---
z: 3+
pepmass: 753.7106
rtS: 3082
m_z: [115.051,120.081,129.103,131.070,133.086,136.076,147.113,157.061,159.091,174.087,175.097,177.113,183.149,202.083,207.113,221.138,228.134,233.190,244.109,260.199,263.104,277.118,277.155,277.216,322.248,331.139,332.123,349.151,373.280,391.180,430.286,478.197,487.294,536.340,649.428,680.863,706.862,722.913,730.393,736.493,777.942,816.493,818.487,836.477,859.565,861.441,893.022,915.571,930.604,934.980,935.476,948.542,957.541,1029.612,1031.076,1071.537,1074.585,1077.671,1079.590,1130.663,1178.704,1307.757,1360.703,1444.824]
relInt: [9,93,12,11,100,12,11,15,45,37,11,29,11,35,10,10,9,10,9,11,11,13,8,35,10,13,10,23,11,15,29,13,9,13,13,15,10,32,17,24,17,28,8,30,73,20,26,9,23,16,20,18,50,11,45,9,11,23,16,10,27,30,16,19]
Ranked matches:
1. FGWFDFVDDTNVSEALLKR	0.90
Monoisotopic mass: 2258.1008 Da; Precursor mass error: +4.1 ppm; Matched intensity: 23%; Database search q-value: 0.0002; Precursor neutral mass: 2258.110 Da; Stretches of unproven order: F1-W3, D5-F6, S13-R19
Peak assignments:
imm F: 120.081
imm W: 159.091
y7+: 816.493
y16++ isotope: 935.476
y15++: 861.441
y13++: 730.393
y12+: 1360.703
y16++: 934.980
y12++: 680.863
b3+: 391.180
y9+: 1029.612
y10+: 1130.663
y8+: 915.571

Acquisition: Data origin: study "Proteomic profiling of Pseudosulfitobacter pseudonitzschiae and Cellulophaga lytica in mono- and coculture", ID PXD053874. Species listed for the study: Cellulophaga lytica and Pseudosulfitobacter pseudonitzschiae. Recorded for this sample: material: cells from agar colonies; medium: RMAR agar (1.2% agar). Peptides were produced with trypsin as the protease. The peptide ions were fragmented by HCD; the mass spectrometer was Orbitrap Exploris 480.